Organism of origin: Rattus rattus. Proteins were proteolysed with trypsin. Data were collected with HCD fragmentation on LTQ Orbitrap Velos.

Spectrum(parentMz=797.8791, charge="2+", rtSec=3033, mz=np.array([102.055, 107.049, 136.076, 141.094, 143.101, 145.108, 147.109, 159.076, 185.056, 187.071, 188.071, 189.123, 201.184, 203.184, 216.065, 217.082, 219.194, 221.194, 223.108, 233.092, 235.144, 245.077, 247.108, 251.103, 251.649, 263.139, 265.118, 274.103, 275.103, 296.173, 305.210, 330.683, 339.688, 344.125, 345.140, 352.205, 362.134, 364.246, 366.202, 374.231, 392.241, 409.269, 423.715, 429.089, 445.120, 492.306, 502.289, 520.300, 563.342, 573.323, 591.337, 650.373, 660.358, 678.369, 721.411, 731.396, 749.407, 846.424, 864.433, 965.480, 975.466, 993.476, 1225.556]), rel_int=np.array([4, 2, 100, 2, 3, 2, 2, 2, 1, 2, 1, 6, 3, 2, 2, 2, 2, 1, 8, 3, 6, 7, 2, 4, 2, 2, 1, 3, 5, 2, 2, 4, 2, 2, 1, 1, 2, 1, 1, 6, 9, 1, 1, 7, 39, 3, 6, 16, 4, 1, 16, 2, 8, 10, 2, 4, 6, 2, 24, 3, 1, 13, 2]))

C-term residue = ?
The residue is alanine (A).

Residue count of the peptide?
12 residues in total.

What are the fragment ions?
[(189.12, "y2"), (392.24, "b1"), (520.30, "b2"), (591.34, "b3"), (678.37, "b4"), (749.41, "b5"), (864.43, "b6"), (993.48, "b7"), (502.29, "b2-H2O"), (573.32, "b3-H2O"), (660.36, "b4-H2O"), (731.40, "b5-H2O"), (846.42, "b6-H2O"), (975.47, "b7-H2O"), (1225.56, "b9-H2O"), (364.25, "a1"), (492.31, "a2"), (563.34, "a3"), (650.37, "a4"), (721.41, "a5"), (965.48, "a7"), (159.08, "AS internal"), (187.07, "AD internal"), (217.08, "DE-CO internal"), (223.11, "YS-CO internal"), (233.09, "YS-H2O internal"), (235.14, "YV-CO internal"), (245.08, "DE internal"), (251.10, "YS internal"), (263.14, "YV internal"), (274.10, "SAD internal"), (345.14, "ASAD internal"), (102.06, "imm. E"), (136.08, "imm. Y"), (305.21, "intact tag")]

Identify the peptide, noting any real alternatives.
#1 [iTRAQ8plex]-SQASADEYSYVA - 0.99